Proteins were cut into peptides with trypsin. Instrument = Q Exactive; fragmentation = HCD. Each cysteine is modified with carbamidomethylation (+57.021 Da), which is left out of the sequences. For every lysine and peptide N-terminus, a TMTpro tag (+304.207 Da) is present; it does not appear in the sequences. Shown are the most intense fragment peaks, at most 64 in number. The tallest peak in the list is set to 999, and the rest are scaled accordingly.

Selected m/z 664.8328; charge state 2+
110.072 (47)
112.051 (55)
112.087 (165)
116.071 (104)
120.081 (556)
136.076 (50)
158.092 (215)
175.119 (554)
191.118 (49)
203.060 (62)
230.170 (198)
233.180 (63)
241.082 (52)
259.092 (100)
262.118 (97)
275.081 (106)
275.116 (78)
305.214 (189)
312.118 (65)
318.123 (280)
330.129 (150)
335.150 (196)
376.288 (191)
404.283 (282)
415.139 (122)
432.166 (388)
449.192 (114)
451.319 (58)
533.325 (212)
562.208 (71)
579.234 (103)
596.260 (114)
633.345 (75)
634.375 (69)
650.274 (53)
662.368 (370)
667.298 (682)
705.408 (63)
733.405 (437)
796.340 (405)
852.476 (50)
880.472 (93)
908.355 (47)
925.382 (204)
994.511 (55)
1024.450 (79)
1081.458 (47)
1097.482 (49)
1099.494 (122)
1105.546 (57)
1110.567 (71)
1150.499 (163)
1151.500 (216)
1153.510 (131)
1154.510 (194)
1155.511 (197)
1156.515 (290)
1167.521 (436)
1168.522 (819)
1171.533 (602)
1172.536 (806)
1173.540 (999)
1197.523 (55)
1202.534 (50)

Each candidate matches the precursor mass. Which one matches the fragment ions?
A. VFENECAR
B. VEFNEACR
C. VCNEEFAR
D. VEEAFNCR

D, sequence VEEAFNCR. In terms of matched b and y ions, the counts are 3 for A, 7 for B, 3 for C and 13 for D.

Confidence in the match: near certain
Assigned peaks:
* 112.087 = R-NH3 immonium
* 120.081 = F immonium
* 158.092 = y(1)-NH3
* 175.119 = y(1)
* 241.082 = internal-EE-H2O
* 259.092 = internal-EE
* 262.118 = internal-FN
* 275.081 = internal-NC
* 305.214 = whole tag
* 312.118 = internal-EEA-H2O
* 318.123 = y(2)-NH3
* 330.129 = internal-EEA
* 335.150 = y(2)
* 376.288 = a(1)
* 404.283 = b(1)
* 432.166 = y(3)-NH3
* 449.192 = y(3)
* 533.325 = b(2)
* 579.234 = y(4)-NH3
* 596.260 = y(4)
* 634.375 = a(3)
* 650.274 = y(5)-NH3
* 662.368 = b(3)
* 667.298 = y(5)
* 705.408 = a(4)
* 733.405 = b(4)
* 796.340 = y(6)
* 852.476 = a(5)
* 880.472 = b(5)
* 908.355 = y(7)-NH3
* 925.382 = y(7)
* 994.511 = b(6)